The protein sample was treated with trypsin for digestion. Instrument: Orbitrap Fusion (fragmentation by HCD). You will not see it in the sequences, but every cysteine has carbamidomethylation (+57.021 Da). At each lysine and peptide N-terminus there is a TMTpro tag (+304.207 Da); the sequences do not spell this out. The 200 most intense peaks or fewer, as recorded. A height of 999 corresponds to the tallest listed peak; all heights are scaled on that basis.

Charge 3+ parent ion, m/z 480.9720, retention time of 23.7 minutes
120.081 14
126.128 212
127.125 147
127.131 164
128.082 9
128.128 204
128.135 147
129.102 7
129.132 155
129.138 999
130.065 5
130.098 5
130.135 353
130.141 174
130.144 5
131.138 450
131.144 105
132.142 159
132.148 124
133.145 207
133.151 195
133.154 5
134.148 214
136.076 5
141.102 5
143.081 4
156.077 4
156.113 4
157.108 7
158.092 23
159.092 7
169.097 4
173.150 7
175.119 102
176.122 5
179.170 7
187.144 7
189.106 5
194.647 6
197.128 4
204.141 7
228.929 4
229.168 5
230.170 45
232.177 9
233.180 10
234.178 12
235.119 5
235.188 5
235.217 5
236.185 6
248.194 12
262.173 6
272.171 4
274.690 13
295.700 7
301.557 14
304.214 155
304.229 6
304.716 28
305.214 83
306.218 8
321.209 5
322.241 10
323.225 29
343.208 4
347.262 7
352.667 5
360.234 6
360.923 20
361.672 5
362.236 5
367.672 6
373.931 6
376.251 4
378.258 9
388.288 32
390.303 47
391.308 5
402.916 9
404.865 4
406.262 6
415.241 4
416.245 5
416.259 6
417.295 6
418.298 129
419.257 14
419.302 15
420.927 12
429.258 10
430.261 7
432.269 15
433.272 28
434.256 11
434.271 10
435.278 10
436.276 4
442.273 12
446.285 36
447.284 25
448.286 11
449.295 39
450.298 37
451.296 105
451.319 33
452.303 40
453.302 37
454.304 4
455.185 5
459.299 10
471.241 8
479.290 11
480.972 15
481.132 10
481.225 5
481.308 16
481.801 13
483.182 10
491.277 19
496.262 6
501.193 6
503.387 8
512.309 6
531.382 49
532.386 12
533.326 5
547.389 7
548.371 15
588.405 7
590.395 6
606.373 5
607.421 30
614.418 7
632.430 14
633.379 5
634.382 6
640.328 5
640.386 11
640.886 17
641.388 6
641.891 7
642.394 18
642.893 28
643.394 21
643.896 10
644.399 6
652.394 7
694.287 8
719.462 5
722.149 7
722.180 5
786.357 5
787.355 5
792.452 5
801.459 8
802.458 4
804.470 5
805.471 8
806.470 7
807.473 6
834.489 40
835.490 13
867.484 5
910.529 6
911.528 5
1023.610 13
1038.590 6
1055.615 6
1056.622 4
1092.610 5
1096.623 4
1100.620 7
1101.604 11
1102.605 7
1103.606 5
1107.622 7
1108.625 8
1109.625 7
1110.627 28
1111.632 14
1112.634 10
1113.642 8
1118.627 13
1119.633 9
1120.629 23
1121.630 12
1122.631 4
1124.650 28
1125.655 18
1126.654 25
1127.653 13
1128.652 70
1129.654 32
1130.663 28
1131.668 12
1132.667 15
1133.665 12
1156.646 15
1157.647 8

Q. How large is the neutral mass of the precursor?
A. The value is 1439.894 Da, the product of (m/z − 1.00728) and 3.

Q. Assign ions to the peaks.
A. y1 +R (175.12), y2 +K (607.42), y2++ (304.21), y5 +TSD (910.53), y6 +I (1023.61), y6++ (512.31), b1 +L (418.30), b2 +I (531.38), b3 +T (632.43), b4 +S (719.46), b5 +D (834.49), y1-H2O (157.11), y1-NH3 (158.09), y2-NH3 (590.40), y2-NH3++ (295.70), y4-NH3 (792.45), b3-H2O (614.42), a1 (390.30), a2 (503.39), precursor+++ (480.97), whole tag (305.21), reporter (126.13), reporter (127.13), reporter (127.13), reporter (128.13), reporter (128.14), reporter (129.13), reporter (129.14), reporter (130.14), reporter (130.14), reporter (130.14), reporter (131.14), reporter (131.14), reporter (132.14), reporter (132.15), reporter (133.15), reporter (133.15), reporter (133.15), reporter (134.15), y1 iso1 (176.12), y2++ iso1 (304.72), whole tag iso1 (306.22), a1 iso1 (391.31), b1 iso1 (419.30), precursor+++ iso1 (481.31), b2 iso1 (532.39), b5 iso1 (835.49), y5 iso1 (911.53)

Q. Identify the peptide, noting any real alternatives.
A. LITSDKR
How sure: fairly confident